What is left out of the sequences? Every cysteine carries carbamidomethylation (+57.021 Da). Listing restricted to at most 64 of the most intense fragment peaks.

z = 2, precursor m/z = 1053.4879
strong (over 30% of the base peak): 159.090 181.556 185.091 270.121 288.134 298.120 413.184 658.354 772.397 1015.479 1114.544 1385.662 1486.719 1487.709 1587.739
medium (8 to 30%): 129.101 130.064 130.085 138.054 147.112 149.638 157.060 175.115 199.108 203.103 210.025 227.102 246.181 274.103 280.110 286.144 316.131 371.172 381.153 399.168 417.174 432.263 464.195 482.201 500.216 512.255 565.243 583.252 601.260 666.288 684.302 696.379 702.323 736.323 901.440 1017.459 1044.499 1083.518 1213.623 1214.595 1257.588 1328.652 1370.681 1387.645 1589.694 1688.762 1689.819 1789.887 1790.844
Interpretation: not identified

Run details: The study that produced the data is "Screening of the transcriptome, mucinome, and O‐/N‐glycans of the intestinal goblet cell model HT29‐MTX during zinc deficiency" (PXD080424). Organism(s): Homo sapiens. The proteins had been digested by trypsin. Spectra were recorded on Orbitrap Eclipse using HCD fragmentation.